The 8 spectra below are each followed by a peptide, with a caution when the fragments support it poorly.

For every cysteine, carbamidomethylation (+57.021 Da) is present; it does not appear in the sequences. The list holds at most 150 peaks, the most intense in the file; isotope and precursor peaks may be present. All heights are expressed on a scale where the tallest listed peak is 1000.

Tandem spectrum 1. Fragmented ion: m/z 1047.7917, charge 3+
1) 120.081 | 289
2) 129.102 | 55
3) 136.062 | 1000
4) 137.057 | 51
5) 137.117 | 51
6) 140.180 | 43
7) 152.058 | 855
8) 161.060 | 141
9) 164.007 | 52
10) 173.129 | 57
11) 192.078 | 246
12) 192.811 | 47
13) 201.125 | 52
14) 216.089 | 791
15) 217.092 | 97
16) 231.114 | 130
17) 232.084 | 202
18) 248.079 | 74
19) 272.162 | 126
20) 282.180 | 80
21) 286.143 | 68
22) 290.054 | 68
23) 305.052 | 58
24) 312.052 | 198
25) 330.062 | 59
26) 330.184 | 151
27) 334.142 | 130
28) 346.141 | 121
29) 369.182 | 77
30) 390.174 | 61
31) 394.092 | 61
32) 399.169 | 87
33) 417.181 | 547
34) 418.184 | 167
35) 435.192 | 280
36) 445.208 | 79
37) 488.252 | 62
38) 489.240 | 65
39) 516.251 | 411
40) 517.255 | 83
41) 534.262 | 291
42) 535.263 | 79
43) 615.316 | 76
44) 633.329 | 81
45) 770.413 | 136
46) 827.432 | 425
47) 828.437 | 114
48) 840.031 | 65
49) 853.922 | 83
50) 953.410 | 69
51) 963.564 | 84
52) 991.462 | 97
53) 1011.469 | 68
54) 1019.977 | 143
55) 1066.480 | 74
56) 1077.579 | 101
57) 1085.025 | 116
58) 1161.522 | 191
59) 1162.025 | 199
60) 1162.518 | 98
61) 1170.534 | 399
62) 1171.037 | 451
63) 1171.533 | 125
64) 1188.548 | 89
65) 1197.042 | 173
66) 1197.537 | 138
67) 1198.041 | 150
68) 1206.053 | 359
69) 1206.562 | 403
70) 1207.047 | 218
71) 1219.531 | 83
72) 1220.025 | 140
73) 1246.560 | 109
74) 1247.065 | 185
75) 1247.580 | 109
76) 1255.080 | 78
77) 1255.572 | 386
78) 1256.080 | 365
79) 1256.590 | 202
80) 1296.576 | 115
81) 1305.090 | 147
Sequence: unidentified
Observed mass: 3140.353 Da

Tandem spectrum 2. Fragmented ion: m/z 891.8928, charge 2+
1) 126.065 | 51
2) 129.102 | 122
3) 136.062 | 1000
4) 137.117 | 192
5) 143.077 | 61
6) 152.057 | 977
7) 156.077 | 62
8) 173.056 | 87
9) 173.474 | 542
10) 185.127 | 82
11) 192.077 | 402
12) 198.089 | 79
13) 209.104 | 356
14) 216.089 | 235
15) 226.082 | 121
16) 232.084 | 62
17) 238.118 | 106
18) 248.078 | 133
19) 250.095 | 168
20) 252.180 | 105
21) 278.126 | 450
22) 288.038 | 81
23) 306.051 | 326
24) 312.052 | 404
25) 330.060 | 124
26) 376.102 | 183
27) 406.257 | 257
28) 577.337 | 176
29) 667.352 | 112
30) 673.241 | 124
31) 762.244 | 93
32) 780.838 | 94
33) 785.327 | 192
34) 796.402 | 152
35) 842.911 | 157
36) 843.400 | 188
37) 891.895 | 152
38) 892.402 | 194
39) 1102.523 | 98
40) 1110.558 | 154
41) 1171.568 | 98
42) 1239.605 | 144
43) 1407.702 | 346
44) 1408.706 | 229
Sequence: unknown
Observed mass: 1781.771 Da

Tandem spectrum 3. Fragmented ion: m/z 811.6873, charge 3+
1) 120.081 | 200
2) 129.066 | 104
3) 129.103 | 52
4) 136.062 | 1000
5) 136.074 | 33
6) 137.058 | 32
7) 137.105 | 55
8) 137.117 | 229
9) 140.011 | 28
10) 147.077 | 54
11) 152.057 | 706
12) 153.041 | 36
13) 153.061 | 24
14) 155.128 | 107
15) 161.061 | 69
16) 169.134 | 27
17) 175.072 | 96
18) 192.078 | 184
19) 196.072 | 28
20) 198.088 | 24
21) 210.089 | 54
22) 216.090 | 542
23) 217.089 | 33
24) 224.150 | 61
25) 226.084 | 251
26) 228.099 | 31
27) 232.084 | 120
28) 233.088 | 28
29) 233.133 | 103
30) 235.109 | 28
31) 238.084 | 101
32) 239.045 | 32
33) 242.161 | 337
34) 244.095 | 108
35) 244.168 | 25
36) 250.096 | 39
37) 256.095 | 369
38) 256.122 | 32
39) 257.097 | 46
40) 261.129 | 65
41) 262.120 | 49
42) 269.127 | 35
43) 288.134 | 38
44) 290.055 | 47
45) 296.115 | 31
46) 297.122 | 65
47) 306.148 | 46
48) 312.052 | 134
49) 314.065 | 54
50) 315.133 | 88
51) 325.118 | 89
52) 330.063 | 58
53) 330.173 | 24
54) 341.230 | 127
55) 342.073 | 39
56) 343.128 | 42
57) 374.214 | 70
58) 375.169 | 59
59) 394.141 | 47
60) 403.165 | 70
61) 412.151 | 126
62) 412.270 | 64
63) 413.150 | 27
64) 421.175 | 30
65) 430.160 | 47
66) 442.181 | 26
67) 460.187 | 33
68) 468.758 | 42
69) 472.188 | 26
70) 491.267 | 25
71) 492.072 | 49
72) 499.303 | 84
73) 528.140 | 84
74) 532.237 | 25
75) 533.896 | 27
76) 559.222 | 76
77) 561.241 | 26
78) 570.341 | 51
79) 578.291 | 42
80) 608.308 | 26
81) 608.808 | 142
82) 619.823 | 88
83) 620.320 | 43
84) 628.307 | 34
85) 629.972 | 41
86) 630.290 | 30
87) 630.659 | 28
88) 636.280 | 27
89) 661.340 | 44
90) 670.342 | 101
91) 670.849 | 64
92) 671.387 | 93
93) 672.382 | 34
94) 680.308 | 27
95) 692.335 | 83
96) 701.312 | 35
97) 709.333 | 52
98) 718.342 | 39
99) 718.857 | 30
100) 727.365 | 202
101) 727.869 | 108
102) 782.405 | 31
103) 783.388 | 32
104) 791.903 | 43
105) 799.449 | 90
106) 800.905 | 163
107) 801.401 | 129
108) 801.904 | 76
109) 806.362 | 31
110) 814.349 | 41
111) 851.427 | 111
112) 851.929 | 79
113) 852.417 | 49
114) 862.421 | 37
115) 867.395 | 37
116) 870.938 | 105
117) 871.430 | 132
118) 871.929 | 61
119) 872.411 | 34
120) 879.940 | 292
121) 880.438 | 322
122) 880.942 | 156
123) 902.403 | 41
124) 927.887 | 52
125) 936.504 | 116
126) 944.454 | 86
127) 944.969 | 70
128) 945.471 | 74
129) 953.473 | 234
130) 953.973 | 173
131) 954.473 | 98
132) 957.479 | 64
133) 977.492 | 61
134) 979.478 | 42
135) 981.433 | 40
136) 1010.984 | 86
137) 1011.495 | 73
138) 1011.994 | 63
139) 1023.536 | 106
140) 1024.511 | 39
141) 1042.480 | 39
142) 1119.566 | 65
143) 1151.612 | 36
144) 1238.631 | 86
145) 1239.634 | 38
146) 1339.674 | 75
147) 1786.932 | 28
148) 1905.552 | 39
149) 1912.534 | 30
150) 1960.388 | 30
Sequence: SSS[+79.9663]ADFGTFNTSQSHQTASAVSK[+8.0142] - 65%; S[+79.9663]SSADFGTFNTSQSHQTASAVSK[+8.0142] - 20%; SS[+79.9663]SADFGTFNTSQSHQTASAVSK[+8.0142] - 10%
The peaks do not settle the modification site.
Observed mass: 2432.040 Da
Fragment annotation under the best match: 120.081: imm F, 137.117: y1-H2O, 147.077: a2, 155.128: y1, 175.072: b2, 224.150: y2-H2O, 242.161: y2, 244.095: b3-H3PO4, 288.134: internal-FGT-H2O, 306.148: internal-FGT, 315.133: b4-H3PO4, 341.230: y3, 342.073: b3, 412.270: y4, 421.175: internal-DFGT, 430.160: b5-H3PO4, 468.758: y9 2+, 499.303: y5, 528.140: b5, 570.341: y6, 619.823: y12 2+, 620.320: y12 2+ M+1, 661.340: y13-H2O 2+, 670.342: y13 2+, 670.849: y13 2+ M+1, 671.387: y7, 672.382: y7 M+1, 718.857: y14-NH3 2+, 727.365: y14 2+, 727.869: y14 2+ M+1, 791.903: y15-H2O 2+, 799.449: y8, 800.905: y15 2+, 801.401: y15 2+ M+1, 801.904: y15 2+ M+2, 851.427: y16 2+, 851.929: y16 2+ M+1, 852.417: y16 2+ M+2, 870.938: y17-H2O 2+, 871.430: y17-NH3 2+, 871.929: y17-NH3 2+ M+1, 879.940: y17 2+, 880.438: y17 2+ M+1, 880.942: y17 2+ M+2, 936.504: y9, 944.454: y18-H2O 2+, 944.969: y18-NH3 2+, 945.471: y18-NH3 2+ M+1, 953.473: y18 2+, 953.973: y18 2+ M+1, 954.473: y18 2+ M+2, 1010.984: y19 2+, 1011.495: y19 2+ M+1, 1011.994: y19 2+ M+2, 1023.536: y10, 1151.612: y11, 1238.631: y12, 1239.634: y12 M+1, 1339.674: y13

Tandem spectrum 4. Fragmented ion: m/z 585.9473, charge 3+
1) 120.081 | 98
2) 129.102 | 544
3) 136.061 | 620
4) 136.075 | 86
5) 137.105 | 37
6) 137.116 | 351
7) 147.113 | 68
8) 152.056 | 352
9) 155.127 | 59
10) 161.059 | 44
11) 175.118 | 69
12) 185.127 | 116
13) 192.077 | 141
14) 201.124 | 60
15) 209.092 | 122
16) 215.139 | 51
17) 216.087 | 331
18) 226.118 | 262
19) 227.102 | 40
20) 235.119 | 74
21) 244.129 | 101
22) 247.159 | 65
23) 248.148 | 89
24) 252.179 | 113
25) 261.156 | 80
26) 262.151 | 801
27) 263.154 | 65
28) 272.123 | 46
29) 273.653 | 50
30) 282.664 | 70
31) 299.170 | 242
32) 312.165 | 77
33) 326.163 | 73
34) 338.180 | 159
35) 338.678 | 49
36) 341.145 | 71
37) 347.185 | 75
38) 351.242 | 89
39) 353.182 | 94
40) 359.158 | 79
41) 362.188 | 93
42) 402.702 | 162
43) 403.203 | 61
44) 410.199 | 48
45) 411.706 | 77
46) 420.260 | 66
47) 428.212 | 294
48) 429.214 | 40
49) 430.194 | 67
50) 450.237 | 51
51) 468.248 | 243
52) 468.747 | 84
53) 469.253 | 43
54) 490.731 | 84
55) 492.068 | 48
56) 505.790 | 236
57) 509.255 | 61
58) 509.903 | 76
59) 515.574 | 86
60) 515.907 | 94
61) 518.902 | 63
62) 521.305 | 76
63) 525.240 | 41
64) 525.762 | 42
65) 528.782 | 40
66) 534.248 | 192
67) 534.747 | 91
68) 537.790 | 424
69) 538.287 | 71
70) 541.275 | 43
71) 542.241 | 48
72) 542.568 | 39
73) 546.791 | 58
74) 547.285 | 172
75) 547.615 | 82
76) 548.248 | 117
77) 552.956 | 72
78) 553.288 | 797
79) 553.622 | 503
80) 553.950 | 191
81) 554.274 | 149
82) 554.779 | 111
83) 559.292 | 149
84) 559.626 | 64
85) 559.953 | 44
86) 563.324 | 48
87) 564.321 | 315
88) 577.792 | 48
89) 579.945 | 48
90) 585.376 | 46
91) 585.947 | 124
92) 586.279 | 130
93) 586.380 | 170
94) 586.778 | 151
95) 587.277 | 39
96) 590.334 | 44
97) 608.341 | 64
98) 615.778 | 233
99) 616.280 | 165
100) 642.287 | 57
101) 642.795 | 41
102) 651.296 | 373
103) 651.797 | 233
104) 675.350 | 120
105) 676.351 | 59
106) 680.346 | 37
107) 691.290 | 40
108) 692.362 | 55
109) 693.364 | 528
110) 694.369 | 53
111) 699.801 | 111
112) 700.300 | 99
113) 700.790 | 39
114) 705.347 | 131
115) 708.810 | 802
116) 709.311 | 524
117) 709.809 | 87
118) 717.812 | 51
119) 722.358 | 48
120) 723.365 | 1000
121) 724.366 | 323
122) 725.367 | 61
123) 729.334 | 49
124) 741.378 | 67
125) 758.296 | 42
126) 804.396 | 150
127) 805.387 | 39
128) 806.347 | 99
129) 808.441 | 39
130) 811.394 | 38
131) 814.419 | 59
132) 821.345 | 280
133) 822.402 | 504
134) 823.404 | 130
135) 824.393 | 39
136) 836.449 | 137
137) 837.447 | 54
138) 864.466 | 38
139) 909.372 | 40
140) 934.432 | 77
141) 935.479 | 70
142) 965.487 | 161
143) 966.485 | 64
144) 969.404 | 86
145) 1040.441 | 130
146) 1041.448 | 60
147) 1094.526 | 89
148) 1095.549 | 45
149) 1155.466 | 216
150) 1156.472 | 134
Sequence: R[+10.0083]LAS[+79.9663]TSDIEEK[+8.0142]ENR[+10.0083] - 75%; R[+10.0083]LAST[+79.9663]SDIEEK[+8.0142]ENR[+10.0083] - 10%; R[+10.0083]LASTS[+79.9663]DIEEK[+8.0142]ENR[+10.0083] - 10%
The peaks do not settle the modification site.
Observed mass: 1754.820 Da
Fragment annotation under the best match: 185.127: y1, 261.156: b5-H3PO4 2+, 282.664: y4 2+, 299.170: y2, 338.180: y5-H2O 2+, 338.678: y5-H2O 2+ M+1, 347.185: y5 2+, 362.188: b7-H3PO4 2+, 402.702: y6-H2O 2+, 403.203: y6-H2O 2+ M+1, 410.199: y3-H2O, 411.706: y6 2+, 420.260: b4-H3PO4, 428.212: y3, 429.214: y3 M+1, 468.248: y7 2+, 468.747: y7 2+ M+1, 469.253: y7 2+ M+2, 521.305: b5-H3PO4, 525.762: y8 2+, 553.288: precursor-H3PO4 3+, 553.622: precursor-H3PO4 3+ M+1, 553.950: precursor-H3PO4 3+ M+2, 564.321: y4, 579.945: precursor-H2O 3+, 585.947: precursor 3+, 586.279: precursor 3+ M+1, 608.341: b6-H3PO4, 675.350: y5-H2O, 676.351: y5-H2O M+1, 680.346: b12-H3PO4 2+, 693.364: y5, 694.369: y5 M+1, 723.365: b7-H3PO4, 724.366: b7-H3PO4 M+1, 725.367: b7-H3PO4 M+2, 729.334: b12 2+, 804.396: y6-H2O, 805.387: y6-H2O M+1, 821.345: b7, 822.402: y6, 823.404: y6 M+1, 824.393: y6 M+2, 836.449: b8-H3PO4, 837.447: b8-H3PO4 M+1, 934.432: b8, 965.487: b9-H3PO4, 966.485: b9-H3PO4 M+1, 1094.526: b10-H3PO4

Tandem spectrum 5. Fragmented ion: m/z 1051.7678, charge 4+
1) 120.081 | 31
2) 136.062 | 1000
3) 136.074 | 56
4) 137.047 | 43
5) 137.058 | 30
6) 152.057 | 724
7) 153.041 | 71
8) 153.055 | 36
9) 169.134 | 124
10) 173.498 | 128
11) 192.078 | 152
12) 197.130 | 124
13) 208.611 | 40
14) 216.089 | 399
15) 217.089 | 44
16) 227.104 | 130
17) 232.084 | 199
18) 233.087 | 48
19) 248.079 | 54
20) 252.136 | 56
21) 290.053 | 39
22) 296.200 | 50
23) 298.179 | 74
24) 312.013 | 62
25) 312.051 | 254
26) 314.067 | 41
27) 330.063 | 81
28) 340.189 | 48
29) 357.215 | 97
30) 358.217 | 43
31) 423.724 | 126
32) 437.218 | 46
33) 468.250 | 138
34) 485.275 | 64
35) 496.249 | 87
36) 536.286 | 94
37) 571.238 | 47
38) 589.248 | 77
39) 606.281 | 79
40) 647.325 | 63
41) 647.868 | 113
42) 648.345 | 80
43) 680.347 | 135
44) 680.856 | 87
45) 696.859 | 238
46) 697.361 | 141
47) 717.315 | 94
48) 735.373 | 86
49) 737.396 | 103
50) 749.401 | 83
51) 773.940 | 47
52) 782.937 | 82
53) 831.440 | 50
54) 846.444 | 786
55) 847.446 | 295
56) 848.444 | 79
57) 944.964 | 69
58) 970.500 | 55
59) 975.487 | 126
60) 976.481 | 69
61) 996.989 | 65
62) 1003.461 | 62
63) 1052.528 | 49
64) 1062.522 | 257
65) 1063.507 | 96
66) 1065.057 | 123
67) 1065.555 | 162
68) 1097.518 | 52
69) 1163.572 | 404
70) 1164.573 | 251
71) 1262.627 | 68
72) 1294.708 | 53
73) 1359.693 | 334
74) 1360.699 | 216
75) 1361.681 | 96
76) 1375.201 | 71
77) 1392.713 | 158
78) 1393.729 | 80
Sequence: unidentified
Observed mass: 4203.042 Da

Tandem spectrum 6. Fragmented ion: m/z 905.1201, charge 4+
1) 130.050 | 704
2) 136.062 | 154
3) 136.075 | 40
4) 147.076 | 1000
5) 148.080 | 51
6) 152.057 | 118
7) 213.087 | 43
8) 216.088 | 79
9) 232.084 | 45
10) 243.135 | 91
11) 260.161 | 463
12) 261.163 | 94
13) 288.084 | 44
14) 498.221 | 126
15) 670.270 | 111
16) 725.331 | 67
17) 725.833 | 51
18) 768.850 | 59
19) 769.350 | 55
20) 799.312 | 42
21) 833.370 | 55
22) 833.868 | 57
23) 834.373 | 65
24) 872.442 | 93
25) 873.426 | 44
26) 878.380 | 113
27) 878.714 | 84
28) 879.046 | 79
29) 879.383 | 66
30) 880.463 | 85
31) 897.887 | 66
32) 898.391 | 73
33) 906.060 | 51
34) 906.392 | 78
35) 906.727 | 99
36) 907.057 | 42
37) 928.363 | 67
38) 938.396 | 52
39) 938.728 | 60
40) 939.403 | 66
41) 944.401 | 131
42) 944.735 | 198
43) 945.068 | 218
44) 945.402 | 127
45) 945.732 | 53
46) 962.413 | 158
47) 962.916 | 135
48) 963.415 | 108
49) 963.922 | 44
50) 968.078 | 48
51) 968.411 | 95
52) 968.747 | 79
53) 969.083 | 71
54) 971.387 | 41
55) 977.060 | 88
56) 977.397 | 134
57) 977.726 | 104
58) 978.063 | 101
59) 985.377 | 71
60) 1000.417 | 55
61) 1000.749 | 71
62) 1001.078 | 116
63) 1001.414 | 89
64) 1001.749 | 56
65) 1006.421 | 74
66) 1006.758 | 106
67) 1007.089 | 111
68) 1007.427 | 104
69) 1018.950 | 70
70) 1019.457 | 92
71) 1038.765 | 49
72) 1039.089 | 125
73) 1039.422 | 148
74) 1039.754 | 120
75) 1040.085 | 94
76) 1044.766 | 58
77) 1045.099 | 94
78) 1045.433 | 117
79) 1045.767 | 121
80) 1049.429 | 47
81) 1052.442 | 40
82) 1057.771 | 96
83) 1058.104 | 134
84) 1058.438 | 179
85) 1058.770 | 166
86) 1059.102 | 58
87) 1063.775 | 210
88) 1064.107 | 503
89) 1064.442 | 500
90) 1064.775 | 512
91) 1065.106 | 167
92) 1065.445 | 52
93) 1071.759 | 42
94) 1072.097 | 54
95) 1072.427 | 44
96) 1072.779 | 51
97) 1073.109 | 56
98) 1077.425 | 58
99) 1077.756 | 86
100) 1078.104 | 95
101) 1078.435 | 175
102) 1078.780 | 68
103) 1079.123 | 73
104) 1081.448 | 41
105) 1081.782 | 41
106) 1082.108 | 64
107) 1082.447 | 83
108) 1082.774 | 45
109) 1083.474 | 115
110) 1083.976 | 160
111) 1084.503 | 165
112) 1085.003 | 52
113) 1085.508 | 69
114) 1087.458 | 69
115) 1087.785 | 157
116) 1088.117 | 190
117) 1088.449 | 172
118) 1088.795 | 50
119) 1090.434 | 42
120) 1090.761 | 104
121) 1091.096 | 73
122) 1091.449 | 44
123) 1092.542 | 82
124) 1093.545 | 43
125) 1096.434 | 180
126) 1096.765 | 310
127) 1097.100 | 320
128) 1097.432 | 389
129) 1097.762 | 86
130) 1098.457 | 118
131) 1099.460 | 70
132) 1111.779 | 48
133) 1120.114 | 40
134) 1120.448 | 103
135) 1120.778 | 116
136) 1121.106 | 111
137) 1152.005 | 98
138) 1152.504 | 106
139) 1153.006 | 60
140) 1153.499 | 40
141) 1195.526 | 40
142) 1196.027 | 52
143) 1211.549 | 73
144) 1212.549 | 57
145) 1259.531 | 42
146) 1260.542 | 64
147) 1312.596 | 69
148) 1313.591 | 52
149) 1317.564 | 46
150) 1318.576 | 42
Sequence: TR[+10.0083]DDGDEEGLLTHSEEELEHS[+79.9663]QDTDADDGALQ - 70%; TR[+10.0083]DDGDEEGLLTHSEEELEHSQDT[+79.9663]DADDGALQ - 30%
The peaks do not settle the modification site.
Observed mass: 3616.451 Da
Fragment annotation under the best match: 130.050: y1-NH3, 147.076: y1, 148.080: y1 M+1, 243.135: y2-NH3, 260.161: y2, 261.163: y2 M+1, 288.084: internal-DDG, 498.221: b4, 670.270: b6, 725.331: b13 2+, 725.833: b13 2+ M+1, 768.850: b14 2+, 769.350: b14 2+ M+1, 799.312: b7, 833.370: b15 2+, 833.868: b15 2+ M+1, 834.373: b15 2+ M+2, 878.380: y23 3+, 878.714: y23 3+ M+1, 879.046: y23 3+ M+2, 879.383: y23 3+ M+3, 897.887: b16 2+, 898.391: b16 2+ M+1, 928.363: b8, 962.413: b17 2+, 962.916: b17 2+ M+1, 963.415: b17 2+ M+2, 963.922: b17 2+ M+3, 977.060: b25 3+, 977.397: b25 3+ M+1, 977.726: b25 3+ M+2, 978.063: b25 3+ M+3, 985.377: b9, 1018.950: b18 2+, 1019.457: b18 2+ M+1, 1039.089: b27 3+, 1039.422: b27 3+ M+1, 1039.754: b27 3+ M+2, 1040.085: b27 3+ M+3, 1077.425: b28 3+, 1077.756: b28 3+ M+1, 1078.104: b28 3+ M+2, 1078.435: b28 3+ M+3, 1081.448: b10-NH3, 1083.474: b19 2+, 1083.976: b19 2+ M+1, 1096.434: b29 3+, 1096.765: b29 3+ M+1, 1097.100: b29 3+ M+2, 1097.432: b29 3+ M+3, 1098.457: b10, 1099.460: b10 M+1, 1120.114: b30 3+, 1120.448: b30 3+ M+1, 1120.778: b30 3+ M+2, 1121.106: b30 3+ M+3, 1152.005: b20 2+, 1152.504: b20 2+ M+1, 1153.006: b20 2+ M+2, 1153.499: b20 2+ M+3, 1211.549: b11, 1212.549: b11 M+1, 1312.596: b12, 1313.591: b12 M+1

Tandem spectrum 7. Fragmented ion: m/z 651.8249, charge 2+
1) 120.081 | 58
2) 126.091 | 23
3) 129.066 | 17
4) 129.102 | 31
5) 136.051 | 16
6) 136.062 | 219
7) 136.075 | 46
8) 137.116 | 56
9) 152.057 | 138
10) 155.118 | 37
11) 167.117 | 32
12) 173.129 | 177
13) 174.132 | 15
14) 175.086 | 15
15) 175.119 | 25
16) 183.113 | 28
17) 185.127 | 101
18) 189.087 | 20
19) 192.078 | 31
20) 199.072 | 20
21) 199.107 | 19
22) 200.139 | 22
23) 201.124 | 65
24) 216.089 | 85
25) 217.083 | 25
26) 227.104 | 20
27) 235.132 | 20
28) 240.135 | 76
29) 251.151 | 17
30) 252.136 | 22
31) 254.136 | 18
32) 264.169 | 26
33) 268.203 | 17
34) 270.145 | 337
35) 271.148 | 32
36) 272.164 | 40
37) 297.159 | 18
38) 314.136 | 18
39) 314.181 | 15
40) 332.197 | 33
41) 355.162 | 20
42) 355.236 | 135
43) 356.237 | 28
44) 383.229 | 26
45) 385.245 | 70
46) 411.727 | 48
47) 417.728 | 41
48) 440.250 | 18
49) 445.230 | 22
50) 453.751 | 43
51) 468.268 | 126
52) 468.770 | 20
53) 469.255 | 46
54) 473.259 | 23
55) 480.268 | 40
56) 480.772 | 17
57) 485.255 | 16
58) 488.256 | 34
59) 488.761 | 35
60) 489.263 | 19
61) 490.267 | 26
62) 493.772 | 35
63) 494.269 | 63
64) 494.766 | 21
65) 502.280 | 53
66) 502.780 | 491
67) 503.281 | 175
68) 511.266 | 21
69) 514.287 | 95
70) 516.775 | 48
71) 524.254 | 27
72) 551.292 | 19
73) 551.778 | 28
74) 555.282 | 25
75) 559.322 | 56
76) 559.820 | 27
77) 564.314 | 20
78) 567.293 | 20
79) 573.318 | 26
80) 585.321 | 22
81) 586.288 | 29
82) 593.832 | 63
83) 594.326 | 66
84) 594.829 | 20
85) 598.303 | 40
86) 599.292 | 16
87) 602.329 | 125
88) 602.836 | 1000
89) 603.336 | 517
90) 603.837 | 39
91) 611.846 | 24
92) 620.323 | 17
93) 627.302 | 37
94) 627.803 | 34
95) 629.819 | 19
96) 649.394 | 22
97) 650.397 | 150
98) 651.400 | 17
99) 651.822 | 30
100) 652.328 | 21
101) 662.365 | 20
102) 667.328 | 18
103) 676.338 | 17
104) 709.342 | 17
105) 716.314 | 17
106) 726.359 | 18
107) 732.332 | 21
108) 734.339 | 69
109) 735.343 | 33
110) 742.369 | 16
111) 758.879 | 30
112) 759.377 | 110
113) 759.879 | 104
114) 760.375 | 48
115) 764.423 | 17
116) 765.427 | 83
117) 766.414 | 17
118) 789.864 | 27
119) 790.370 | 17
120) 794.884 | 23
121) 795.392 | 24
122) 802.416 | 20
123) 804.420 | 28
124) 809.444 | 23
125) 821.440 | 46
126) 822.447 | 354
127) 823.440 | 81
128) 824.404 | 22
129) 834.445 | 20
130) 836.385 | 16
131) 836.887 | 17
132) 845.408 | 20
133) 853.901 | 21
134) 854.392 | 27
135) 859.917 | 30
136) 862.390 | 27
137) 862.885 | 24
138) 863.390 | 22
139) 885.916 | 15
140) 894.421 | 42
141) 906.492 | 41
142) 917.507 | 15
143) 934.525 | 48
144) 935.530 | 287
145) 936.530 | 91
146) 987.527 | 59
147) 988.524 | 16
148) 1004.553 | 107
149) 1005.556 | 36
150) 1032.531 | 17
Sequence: SLS[+79.9663]LGDK[+8.0142]EISR[+10.0083] - 99%
Modified residues: phosphorylation on S3, a heavy SILAC label on K7 and a heavy SILAC label on R11
Monoisotopic mass: 1301.6347 Da
Error: +0.4 ppm
Share of listed intensity explained: 53%
Observed mass: 1301.635 Da
Fragment annotation: 167.117: y1-H2O, 173.129: a2, 174.132: a2 M+1, 183.113: b2-H2O, 185.127: y1, 201.124: b2, 270.145: b3-H3PO4, 271.148: b3-H3PO4 M+1, 385.245: y3, 411.727: y7 2+, 440.250: b5-H3PO4, 468.268: y8 2+, 468.770: y8 2+ M+1, 494.269: internal-DK[+8.0142]EI, 502.780: y9-H3PO4 2+, 503.281: y9-H3PO4 2+ M+1, 514.287: y4, 555.282: b6-H3PO4, 559.322: y10-H3PO4 2+, 559.820: y10-H3PO4 2+ M+1, 602.836: precursor-H3PO4 2+, 603.336: precursor-H3PO4 2+ M+1, 603.837: precursor-H3PO4 2+ M+2, 651.822: precursor 2+, 652.328: precursor 2+ M+1, 765.427: y6, 822.447: y7, 823.440: y7 M+1, 935.530: y8, 936.530: y8 M+1, 1004.553: y9-H3PO4, 1005.556: y9-H3PO4 M+1

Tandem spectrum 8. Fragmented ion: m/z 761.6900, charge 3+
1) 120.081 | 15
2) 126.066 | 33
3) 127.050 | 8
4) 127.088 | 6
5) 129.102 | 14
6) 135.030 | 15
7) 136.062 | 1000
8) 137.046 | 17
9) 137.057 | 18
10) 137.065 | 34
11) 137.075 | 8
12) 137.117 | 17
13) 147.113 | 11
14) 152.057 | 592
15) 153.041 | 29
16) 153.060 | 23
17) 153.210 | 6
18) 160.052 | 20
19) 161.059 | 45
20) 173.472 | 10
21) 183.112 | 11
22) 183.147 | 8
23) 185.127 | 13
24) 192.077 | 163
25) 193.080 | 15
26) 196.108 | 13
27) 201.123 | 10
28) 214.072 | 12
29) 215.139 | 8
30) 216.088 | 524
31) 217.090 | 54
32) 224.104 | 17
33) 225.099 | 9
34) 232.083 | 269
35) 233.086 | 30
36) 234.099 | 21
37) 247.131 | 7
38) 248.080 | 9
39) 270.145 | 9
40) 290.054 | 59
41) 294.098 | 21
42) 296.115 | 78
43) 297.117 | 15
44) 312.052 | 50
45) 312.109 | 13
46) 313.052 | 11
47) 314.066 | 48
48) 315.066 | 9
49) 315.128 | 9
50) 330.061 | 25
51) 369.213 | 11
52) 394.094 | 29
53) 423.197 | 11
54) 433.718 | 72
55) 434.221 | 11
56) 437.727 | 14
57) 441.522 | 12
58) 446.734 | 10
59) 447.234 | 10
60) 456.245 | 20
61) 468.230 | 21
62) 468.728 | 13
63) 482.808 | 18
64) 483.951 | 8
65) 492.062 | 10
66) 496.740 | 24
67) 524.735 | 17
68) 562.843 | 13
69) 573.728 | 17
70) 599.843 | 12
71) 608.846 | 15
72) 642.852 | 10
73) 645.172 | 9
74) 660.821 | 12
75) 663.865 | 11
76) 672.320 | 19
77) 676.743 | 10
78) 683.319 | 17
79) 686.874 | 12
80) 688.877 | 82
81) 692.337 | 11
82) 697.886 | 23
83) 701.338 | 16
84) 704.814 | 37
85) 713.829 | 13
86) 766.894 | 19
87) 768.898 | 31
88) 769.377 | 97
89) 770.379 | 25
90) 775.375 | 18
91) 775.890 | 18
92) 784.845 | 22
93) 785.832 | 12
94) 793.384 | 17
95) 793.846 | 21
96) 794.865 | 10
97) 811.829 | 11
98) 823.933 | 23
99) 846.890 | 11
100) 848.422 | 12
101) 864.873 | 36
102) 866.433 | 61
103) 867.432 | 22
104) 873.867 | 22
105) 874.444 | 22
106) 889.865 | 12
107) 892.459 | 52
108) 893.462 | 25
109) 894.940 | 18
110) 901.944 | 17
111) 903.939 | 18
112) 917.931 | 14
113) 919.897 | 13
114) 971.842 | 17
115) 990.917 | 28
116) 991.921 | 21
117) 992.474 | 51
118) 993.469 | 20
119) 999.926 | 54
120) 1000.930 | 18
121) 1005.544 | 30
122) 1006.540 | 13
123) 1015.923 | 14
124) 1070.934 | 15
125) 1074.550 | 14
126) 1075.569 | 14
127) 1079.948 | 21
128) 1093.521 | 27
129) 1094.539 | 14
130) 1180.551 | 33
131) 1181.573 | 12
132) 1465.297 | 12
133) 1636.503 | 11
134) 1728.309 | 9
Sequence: no confident match
Observed mass: 2282.048 Da

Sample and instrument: The sample comes from Homo sapiens. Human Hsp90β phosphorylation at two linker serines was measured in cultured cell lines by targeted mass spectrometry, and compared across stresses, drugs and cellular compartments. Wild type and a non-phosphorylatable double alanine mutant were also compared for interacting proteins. Instrument = Orbitrap Fusion.